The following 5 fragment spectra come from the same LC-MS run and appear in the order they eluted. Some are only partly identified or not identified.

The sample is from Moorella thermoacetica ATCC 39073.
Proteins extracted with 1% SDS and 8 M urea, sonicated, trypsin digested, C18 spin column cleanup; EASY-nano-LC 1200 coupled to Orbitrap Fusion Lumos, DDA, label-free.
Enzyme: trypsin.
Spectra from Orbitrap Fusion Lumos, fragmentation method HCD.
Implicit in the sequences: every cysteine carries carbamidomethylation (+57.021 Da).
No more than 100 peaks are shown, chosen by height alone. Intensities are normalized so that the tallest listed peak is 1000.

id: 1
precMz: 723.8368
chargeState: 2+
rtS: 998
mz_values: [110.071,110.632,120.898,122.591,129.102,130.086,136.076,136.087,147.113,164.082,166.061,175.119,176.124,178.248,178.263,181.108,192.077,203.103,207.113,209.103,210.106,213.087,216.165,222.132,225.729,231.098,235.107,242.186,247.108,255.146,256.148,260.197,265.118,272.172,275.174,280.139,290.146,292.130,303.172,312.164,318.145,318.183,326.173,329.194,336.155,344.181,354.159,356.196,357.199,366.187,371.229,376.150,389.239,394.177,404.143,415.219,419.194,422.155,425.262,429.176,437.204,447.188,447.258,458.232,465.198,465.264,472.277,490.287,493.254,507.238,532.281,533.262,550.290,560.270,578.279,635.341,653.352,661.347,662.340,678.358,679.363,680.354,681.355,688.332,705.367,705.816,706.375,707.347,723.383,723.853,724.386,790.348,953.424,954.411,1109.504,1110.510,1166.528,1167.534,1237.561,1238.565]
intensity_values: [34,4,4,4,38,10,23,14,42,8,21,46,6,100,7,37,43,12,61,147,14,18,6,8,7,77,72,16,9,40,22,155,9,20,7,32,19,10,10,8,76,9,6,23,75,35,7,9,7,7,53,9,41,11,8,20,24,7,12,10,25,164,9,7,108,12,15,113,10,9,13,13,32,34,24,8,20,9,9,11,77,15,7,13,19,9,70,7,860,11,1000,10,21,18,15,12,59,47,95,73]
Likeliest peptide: AHAGGVYACTEGPR via the M+1 peak (firm)
Formula: C60H92N20O20S; Cleavages seen: 10 of 13; Neutral mass: 1445.659 Da (M+1 peak)
Peak annotations: 110.07 (immonium H) | 136.08 (immonium Y) | 175.12 (y(1)) | 176.12 (y(1) iso1) | 181.11 (a(2)) | 209.10 (b(2)) | 210.11 (b(2) iso1) | 255.15 (y(2)-NH3) | 272.17 (y(2)) | 280.14 (b(3)) | 312.16 (y(3)-NH3) | 329.19 (y(3)) | 366.19 (a(5)) | 394.18 (b(5)) | 458.23 (y(4)) | 493.25 (b(6)) | 790.35 (y(7)) | 953.42 (y(8)) | 1109.50 (y(10)) | 1110.51 (y(10) iso1) | 1166.53 (y(11)) | 1167.53 (y(11) iso1) | 1237.56 (y(12)) | 1238.57 (y(12) iso1)

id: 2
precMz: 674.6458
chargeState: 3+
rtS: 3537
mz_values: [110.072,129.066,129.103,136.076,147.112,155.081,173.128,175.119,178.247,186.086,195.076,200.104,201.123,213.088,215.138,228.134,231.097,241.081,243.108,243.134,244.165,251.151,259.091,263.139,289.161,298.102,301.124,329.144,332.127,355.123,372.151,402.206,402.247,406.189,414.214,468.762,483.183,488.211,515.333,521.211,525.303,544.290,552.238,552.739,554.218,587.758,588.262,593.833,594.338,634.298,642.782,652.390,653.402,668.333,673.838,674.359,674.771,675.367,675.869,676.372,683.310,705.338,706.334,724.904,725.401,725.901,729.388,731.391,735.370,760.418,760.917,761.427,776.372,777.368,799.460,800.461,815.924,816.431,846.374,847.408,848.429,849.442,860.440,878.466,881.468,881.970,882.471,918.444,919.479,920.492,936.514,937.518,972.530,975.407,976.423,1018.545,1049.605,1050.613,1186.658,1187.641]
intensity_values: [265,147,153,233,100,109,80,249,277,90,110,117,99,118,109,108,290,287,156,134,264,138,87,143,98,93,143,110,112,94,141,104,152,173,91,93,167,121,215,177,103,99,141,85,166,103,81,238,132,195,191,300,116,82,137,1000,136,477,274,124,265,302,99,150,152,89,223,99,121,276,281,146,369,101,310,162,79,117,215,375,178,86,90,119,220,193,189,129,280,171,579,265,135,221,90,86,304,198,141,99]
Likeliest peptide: GGARPEDYEQAAAALDCAR via the M+1 peak (firm)
Formula: C82H129N27O31S; Cleavages seen: 12 of 18; Neutral mass: 2020.916 Da (M+1 peak)
Peak annotations: 136.08 (immonium Y) | 175.12 (y(1)) | 186.09 (b(3)) | 329.14 (int(EQA)) | 406.19 (y(3)) | 488.21 (b(9) 2+) | 521.21 (y(4)) | 552.24 (b(10) 2+) | 552.74 (b(10) 2+ iso1) | 587.76 (b(11) 2+) | 588.26 (b(11) 2+ iso1) | 634.30 (y(5)) | 683.31 (b(7)) | 705.34 (y(6)) | 776.37 (y(7)) | 777.37 (y(7) iso1) | 846.37 (b(8)) | 847.41 (y(8)) | 918.44 (y(9)) | 975.41 (b(9))

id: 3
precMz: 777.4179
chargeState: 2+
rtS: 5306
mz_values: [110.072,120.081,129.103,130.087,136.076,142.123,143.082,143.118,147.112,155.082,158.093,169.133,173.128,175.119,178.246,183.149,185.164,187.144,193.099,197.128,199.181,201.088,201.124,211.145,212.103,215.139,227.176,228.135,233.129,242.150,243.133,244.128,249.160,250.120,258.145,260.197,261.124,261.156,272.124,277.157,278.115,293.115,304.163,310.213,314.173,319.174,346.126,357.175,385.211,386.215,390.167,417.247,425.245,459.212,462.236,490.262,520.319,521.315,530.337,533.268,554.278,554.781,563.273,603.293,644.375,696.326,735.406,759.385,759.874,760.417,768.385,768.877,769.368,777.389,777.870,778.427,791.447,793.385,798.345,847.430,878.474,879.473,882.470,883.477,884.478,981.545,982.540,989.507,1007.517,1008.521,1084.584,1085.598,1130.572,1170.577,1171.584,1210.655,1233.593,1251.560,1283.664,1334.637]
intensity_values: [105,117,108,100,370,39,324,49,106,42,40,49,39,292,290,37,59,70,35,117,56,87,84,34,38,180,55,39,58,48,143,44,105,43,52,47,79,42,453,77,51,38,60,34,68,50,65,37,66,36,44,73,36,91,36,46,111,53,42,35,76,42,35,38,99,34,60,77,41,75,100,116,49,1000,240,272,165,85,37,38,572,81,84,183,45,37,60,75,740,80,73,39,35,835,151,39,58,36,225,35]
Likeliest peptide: ITEDLVFTNPYIK via the M+1 peak (firm)
Formula: C73H113N15O22; Cleavages seen: 9 of 12; Neutral mass: 1552.821 Da (M+1 peak)
Peak annotations: 120.08 (immonium F) | 129.10 (y(1)-H2O) | 130.09 (y(1)-NH3) | 136.08 (immonium Y) | 147.11 (y(1)) | 187.14 (a(2)) | 197.13 (b(2)-H2O) | 215.14 (b(2)) | 260.20 (y(2)) | 459.21 (b(4)) | 520.32 (y(4)) | 554.28 (b(5)-H2O) | 735.41 (y(6)) | 882.47 (y(7)) | 883.48 (y(7) iso1) | 884.48 (y(7) iso2) | 981.55 (y(8)) | 982.54 (y(8) iso1) | 1130.57 (b(10))

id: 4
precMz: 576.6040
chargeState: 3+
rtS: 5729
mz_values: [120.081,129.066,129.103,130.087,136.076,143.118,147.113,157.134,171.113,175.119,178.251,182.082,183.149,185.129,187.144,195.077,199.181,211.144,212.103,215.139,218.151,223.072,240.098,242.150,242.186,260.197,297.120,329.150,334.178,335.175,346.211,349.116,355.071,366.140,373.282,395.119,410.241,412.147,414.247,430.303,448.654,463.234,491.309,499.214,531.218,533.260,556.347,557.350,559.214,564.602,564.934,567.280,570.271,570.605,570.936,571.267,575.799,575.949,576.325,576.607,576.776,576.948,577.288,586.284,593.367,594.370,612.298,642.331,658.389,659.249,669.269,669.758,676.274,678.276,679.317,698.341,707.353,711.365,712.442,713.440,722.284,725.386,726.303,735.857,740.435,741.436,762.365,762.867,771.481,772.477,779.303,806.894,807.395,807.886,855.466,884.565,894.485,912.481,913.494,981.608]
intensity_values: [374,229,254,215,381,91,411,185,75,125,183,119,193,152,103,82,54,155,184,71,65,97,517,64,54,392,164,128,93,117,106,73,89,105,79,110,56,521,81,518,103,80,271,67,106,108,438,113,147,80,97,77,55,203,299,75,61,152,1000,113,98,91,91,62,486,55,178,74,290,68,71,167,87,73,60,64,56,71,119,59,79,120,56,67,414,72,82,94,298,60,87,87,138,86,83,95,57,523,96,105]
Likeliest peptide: QELYEPDEAIELLK with a calcium ion in place of two protons (+37.947 Da) (unlocalised) (tentative)
Neutral mass: 1726.790 Da
Peak annotations: 129.10 (y(1)-H2O) | 130.09 (y(1)-NH3) | 136.08 (immonium Y) | 147.11 (y(1)) | 187.14 (y(3) 2+) | 240.10 (b(2)-H2O) | 242.19 (y(2)-H2O) | 260.20 (y(2)) | 373.28 (y(3)) | 533.26 (y(9) 2+) | 570.61 (precursor-H2O 3+) | 570.94 (precursor-NH3 3+) | 571.27 (precursor-NH3 3+ iso1) | 576.61 (precursor 3+) | 679.32 (y(11) 2+) | 735.86 (y(12) 2+)

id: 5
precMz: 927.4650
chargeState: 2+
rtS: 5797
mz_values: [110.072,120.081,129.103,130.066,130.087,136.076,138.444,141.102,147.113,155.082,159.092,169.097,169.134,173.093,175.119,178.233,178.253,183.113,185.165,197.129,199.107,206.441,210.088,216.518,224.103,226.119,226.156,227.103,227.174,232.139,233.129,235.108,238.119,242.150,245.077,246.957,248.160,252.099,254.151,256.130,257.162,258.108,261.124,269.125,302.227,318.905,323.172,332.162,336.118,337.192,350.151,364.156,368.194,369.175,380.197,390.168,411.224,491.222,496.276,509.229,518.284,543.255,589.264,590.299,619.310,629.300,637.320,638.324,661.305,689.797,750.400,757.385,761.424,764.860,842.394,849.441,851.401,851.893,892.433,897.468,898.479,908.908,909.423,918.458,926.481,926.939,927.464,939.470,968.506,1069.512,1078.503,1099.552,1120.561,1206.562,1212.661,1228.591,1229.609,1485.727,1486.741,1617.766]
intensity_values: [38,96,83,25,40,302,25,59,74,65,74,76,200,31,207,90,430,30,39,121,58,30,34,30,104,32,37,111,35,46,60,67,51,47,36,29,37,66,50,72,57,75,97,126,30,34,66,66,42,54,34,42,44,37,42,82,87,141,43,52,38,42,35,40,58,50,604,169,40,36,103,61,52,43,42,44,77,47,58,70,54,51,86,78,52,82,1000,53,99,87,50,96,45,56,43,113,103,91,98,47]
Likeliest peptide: NGPVGTVEMAFLPEYTK via the M+1 peak (firm)
Formula: C84H129N19O26S; Cleavages seen: 11 of 16; Neutral mass: 1852.915 Da (M+1 peak)
Peak annotations: 120.08 (immonium F) | 129.10 (y(1)-H2O) | 130.09 (y(1)-NH3) | 136.08 (immonium Y) | 147.11 (y(1)) | 248.16 (y(2)) | 252.10 (b(3)-NH3) | 254.15 (int(GPV)) | 269.13 (b(3)) | 350.15 (int(MAF)) | 368.19 (b(4)) | 390.17 (int(PEY)) | 411.22 (y(3)) | 509.23 (b(6)-NH3) | 619.31 (y(5)-H2O) | 637.32 (y(5)) | 638.32 (y(5) iso1) | 750.40 (y(6)) | 897.47 (y(7)) | 898.48 (y(7) iso1) | 968.51 (y(8)) | 1099.55 (y(9)) | 1228.59 (y(10)) | 1485.73 (y(13)) | 1486.74 (y(13) iso1)